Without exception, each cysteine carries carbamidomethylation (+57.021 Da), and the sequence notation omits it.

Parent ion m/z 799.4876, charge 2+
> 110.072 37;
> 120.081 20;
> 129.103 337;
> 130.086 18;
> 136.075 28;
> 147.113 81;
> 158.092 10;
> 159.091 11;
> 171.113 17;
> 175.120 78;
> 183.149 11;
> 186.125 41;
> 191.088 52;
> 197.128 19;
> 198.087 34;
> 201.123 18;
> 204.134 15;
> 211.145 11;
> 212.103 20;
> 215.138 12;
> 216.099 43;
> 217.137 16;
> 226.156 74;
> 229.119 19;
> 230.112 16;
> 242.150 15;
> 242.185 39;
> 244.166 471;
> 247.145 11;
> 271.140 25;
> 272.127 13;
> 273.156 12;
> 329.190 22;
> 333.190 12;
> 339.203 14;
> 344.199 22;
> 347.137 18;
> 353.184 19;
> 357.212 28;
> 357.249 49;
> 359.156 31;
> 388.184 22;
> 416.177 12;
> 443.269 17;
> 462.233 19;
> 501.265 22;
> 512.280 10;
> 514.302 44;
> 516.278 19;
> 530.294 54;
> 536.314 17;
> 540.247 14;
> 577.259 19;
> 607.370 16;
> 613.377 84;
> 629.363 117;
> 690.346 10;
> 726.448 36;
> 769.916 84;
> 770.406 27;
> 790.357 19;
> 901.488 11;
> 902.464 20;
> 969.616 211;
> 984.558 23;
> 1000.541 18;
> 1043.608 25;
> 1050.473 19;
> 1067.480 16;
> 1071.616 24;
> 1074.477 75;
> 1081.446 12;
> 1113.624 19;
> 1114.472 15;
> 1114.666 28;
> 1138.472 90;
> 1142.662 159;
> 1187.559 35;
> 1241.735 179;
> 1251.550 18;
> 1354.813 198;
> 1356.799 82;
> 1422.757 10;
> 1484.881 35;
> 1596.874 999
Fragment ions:
147.113: y1 +K
244.166: y2 +P
357.249: y3 +L
969.616: y9
1356.799: y13
1484.881: y14 +K
242.185: b2 +IK
357.212: b3 +D
501.265: b5 +SG
629.363: b6 +K
1071.616: b10
536.314: b10++
1142.662: b11 +A
1241.735: b12 +V
1354.813: b13 +L
726.448: b14++ +P
129.103: y1-H2O
130.086: y1-NH3
226.156: y2-H2O
339.203: b3-H2O
1114.666: a11
273.156: internal SGK
344.199: internal PVF
388.184: internal KDSG
443.269: internal PVFV
514.302: internal PVFVA
120.081: imm(F)
Top candidate: IKDSGKPVFVAVLPK
Posterior probability: 99%
Not ruled out: none in contention
Mods: none
Calculated monoisotopic mass: 1596.9603 Da
Precursor error: +0.2 ppm
Explained intensity: 49%
Backbone bonds with an ion: 10 of 14
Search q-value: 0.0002
From protein: DUF5129 domain-containing protein (SRIMR7_04930, A0ABY3YVE8)
Protein's organism: Streptomyces rimosus
Stretches of unproven order: S4-G5, P7-V10

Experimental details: organism=Streptomyces rimosus subsp. rimosus. Conditions of this sample: material: cells. The proteins underwent trypsin digestion. Which instrument? Q Exactive HF. Note that fragments of known charge are reported as if singly charged.